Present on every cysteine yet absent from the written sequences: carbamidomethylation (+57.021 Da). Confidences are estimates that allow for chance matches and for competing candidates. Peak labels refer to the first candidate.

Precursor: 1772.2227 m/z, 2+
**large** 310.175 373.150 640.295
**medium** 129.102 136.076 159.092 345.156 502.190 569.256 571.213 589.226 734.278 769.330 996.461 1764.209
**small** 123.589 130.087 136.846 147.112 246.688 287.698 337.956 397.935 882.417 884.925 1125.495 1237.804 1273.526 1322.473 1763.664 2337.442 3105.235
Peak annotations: 147.112 (y1 +K); 310.175 (y2 +Y); 569.256 (y5 +SGD); 640.295 (y6 +A); 769.330 (y7 +E); 882.417 (y8 +L); 996.461 (y9 +N); 1125.495 (y10 +E); 373.150 (b3 +[Acetyl]-SGW); 502.190 (b4 +E); 589.226 (b5 +S); 1273.526 (b10); 129.102 (y1-H2O); 130.087 (y1-NH3); 571.213 (b5-H2O); 734.278 (b6-H2O); 345.156 (a3); 136.076 (immonium Y); 159.092 (immonium W)
First choice: [Acetyl]-SGWESYYKTEGDEEAEEEQEENLEASGDYK
Assignment confidence: 0.90
Molecular formula: C150H211N35O65 | Error: +0.8 ppm | Bond coverage: 12 of 29 | Protein match: X-ray repair cross-complementing protein 6 (XRCC6, P12956) | Location: 2-31 | Protein's organism: Homo sapiens | Observed mass: 3542.431 Da | Order taken from the database: S1-W3, Y6-E10, G11-E20, S26-D28

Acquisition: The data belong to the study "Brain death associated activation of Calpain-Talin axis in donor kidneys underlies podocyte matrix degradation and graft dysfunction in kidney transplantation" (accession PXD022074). This sample is of Homo sapiens origin. Digest: trypsin. Mass spectrometer: Q Exactive HF.